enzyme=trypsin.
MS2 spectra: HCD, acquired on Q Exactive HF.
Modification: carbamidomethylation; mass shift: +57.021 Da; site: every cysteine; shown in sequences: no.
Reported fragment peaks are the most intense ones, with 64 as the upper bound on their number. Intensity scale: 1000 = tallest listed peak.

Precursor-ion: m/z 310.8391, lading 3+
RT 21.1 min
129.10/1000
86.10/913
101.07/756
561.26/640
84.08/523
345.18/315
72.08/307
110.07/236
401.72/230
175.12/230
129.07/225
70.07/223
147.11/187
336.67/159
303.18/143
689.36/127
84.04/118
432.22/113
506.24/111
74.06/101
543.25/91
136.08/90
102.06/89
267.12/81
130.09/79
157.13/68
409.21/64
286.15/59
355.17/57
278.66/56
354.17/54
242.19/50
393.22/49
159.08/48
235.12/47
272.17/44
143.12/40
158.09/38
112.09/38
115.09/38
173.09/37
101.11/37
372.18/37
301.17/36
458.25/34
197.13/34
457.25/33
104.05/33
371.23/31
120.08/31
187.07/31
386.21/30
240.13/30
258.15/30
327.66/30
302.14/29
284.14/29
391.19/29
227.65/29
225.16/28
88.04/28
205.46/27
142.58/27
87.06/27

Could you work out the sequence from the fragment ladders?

Since the precursor at m/z 310.8391 has charge 3+, its neutral mass is 929.495 Da.

y series, read from the C-terminus, beginning at water plus a proton (19.018):
y1 175.12: +156.10 = R
y2 303.18: +128.06 = Q
y3 432.22: +129.04 = E
y4 561.26: +129.04 = E
y5 689.36: +128.10 = K
Subtract the last y ion from the whole peptide (MH+): 241.14 = a gap (could be L/I + Q, in either order)

These steps get as far as <gap 241.14>KEEQR, leaving the gaps open.

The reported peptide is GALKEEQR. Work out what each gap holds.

241.14: GAL, 241.143 by calculation
Total: 929.493 Da calculated, 929.495 Da from the precursor.

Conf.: very high
Ions assigned: y1 +R at 175.12 | y2 +Q at 303.18 | y3 +E at 432.22 | y4 +E at 561.26 | y5 +K at 689.36 | y5^2 at 345.18 | y6^2 +L at 401.72 | b2 +GA at 129.07 | y1-NH3 at 158.09 | y2-NH3 at 286.15 | y4-H2O at 543.25 | y5-NH3^2 at 336.67 | y6-NH3^2 at 393.22 | a2 at 101.07 | int KE-H2O at 240.13 | int LK at 242.19 | int KE at 258.15 | immonium E-H2O at 84.04 | immonium K-NH3 at 84.08 | immonium L/I at 86.10 | immonium K at 101.11 | immonium E at 102.06 | immonium R-NH3 at 112.09